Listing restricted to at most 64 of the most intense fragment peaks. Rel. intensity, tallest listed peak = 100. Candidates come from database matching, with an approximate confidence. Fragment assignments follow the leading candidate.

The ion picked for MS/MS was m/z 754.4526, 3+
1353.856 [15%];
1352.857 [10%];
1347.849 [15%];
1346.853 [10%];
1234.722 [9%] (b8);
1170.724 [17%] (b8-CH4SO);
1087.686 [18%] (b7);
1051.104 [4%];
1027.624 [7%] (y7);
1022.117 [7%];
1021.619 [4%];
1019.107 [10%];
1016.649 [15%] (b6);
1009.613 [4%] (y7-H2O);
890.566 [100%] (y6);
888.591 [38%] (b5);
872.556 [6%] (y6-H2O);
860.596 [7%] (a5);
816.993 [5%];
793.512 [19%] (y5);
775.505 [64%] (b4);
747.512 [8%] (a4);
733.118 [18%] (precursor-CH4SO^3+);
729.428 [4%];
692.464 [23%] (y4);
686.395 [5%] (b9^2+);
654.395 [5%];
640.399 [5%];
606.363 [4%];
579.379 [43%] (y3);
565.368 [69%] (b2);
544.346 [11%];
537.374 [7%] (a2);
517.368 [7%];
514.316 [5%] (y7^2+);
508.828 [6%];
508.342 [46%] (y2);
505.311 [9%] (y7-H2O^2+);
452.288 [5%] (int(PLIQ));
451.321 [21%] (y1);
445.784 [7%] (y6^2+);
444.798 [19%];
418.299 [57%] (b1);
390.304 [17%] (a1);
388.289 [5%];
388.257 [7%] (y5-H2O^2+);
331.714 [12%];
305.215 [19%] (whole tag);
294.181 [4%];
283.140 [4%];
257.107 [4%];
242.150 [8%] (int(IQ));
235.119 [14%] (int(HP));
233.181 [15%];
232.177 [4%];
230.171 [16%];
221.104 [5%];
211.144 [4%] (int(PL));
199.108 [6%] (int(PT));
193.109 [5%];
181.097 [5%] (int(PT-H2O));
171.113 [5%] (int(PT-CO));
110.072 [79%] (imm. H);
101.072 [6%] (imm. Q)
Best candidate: [TMTpro]-LFPLIQAM[Oxidation]HPTLAGK[TMTpro]
Reliability: secure, 99%
Elemental formula: C93[13C]14H175N21[15N]4O25S; Calculated monoisotopic mass: 2260.3263 Da; Precursor mass error: +4.3 ppm; Bonds covered: 13 of 14; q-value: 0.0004; Observed mass: 2260.336 Da

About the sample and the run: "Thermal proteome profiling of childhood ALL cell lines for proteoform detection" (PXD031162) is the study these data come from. The sample material stems from Homo sapiens. Peptides were generated by digestion with trypsin. Fragmentation was carried out by HCD, with Q Exactive HF as the instrument.